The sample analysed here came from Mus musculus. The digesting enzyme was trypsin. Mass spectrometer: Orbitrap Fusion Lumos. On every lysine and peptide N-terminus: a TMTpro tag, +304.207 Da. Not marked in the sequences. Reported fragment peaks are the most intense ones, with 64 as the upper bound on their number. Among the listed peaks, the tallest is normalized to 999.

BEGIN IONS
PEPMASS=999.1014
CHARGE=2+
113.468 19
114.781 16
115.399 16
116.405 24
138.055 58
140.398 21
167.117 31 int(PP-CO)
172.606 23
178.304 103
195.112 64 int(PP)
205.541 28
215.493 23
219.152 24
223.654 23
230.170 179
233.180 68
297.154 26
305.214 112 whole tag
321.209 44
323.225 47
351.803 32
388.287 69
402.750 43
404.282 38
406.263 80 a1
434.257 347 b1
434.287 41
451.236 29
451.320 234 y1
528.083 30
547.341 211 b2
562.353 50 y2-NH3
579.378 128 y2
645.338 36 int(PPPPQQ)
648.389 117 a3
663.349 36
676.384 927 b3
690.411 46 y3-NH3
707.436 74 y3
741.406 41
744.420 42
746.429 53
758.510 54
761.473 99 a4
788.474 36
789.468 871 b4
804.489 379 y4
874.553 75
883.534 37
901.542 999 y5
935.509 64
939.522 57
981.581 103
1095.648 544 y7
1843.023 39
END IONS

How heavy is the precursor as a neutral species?
M = (m/z − 1.00728) × 2 = 1996.188 Da.

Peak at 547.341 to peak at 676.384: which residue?
The residue mass of glutamate (E) is 129.043, which matches the gap of 129.043.

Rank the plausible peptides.
ELELLPPPPQQK
Confidence: very high

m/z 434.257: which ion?
Ion: b1. m/z: 434.257. Corresponds to the first residue (E), charge 1+.